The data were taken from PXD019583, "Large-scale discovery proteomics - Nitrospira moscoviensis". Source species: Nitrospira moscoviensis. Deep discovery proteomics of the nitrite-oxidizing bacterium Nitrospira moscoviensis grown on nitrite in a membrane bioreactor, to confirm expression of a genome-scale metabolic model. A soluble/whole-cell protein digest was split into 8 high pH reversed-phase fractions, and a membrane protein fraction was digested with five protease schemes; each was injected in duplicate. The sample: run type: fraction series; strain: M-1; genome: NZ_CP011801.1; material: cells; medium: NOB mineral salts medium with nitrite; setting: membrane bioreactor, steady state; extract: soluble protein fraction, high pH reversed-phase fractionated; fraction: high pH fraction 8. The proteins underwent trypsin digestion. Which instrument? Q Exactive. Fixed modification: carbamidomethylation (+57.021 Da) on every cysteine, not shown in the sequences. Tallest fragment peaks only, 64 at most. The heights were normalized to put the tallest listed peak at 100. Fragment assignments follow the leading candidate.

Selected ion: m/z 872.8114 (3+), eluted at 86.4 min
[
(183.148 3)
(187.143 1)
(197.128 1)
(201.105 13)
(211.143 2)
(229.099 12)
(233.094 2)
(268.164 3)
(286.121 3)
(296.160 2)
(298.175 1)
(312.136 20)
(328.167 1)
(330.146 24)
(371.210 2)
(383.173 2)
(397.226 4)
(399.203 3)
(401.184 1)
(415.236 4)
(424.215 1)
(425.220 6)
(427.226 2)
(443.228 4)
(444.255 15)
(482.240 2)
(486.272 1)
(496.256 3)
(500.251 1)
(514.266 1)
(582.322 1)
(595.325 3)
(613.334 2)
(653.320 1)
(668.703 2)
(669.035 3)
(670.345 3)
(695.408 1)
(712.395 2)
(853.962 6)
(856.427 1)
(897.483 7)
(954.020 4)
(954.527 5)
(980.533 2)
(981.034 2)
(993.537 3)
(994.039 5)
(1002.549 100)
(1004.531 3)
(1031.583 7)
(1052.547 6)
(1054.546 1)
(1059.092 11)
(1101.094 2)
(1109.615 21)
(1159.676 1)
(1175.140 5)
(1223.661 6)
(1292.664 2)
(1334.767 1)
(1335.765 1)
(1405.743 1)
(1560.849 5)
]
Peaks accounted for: y_4 (444.255) | y_6 (670.345) | y_7 (856.427) | y_9 (1052.547) | y_15++ (853.962) | y_16++ (897.483) | y_17++ (954.020) | y_18++ (1002.549) | y_19++ (1059.092) | y_20++ (1109.615) | y_21++ (1175.140) | y_22++ (1223.661) | b_3 (268.164) | b_4 (399.203) | b_5 (500.251) | b_6 (613.334) | y_4-NH3 (427.226) | y_6-NH3 (653.320) | y_11-NH3 (1292.664) | y_12-NH3 (1405.743) | y_18-H2O++ (993.537) | y_18-NH3++ (994.039) | y_20-NH3++ (1101.094) | b_5-H2O (482.240) | b_6-H2O (595.325) | a_4 (371.210) | int. LP-CO (183.148) | int. PV (197.128) | int. PM-CO (201.105) | int. LP (211.143) | int. PM (229.099) | int. MT (233.094) | int. PLS (298.175) | int. PMT-H2O (312.136) | int. PMT (330.146) | int. APMT (401.184) | int. PMTL (443.228) | int. PLSGQV (582.322) | y_17++ isotope (954.527)
Ranked matches: {"VAPMTLPLSGQVITRPVWPEPTAR": "99%"}
Molecular formula: C119H194N32O32S
Calculated mass: 2615.4258 Da
Precursor mass error: -5.1 ppm
Explained intensity: 84%
Backbone bonds with an ion: 12 of 23
From protein: Putative Nitrite oxidoreductase, membrane subunit (NITMOv2_3617, A0A0K2GGP7)
Location: 64-87
Species: Nitrospira moscoviensis
Precursor neutral mass: 2615.412 Da